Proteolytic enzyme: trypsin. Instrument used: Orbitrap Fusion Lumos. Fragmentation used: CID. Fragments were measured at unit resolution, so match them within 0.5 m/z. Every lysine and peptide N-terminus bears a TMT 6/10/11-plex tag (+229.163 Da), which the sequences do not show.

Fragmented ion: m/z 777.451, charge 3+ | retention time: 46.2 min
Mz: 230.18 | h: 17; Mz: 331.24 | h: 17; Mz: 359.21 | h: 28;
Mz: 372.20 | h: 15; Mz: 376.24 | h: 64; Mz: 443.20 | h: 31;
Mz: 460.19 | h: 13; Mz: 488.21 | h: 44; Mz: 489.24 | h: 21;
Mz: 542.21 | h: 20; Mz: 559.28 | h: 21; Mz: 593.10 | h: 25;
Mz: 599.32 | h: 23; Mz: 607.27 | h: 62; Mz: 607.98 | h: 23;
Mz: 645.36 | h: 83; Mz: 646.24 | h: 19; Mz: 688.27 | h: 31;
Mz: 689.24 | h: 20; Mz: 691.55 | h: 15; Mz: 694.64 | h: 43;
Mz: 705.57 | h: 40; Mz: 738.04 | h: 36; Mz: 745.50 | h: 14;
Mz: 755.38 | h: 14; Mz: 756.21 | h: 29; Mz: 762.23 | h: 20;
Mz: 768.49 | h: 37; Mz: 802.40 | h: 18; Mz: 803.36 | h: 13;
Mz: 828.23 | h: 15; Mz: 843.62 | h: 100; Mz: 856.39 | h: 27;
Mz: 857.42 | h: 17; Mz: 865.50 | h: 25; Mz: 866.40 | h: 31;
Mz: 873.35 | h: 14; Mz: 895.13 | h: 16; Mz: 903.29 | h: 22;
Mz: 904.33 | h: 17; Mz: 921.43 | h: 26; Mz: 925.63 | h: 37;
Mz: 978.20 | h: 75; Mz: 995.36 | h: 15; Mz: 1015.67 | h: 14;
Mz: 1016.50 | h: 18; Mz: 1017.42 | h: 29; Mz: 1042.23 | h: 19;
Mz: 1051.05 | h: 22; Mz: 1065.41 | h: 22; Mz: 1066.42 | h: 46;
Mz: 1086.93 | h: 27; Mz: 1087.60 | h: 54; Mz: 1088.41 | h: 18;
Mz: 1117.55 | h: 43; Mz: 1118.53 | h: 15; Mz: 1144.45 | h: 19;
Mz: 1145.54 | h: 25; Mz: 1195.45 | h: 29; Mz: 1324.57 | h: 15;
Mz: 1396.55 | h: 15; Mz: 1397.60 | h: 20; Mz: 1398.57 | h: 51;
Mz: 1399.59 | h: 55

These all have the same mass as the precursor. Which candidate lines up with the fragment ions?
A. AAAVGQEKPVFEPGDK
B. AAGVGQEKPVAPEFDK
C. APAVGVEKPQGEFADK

Option A. Matching the b and y ions to the spectrum gives 19 for A, 5 for B and 4 for C.

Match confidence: 0.99
Ion assignments:
359.21: y1-NH3
372.20: b2
376.24: y1
443.20: b3
542.21: b4
559.28: y8^2
599.32: b5
607.27: b8^2
645.36: y4
646.24: y4 iso1
705.57: b10^2
738.04: y9^2
802.40: y10^2
843.62: b12^2
856.39: b7
857.42: b7 iso1
866.40: y11^2
895.13: y12^2
921.43: y6
978.20: b15^2
1015.67: y15^2
1117.55: y8
1118.53: y8 iso1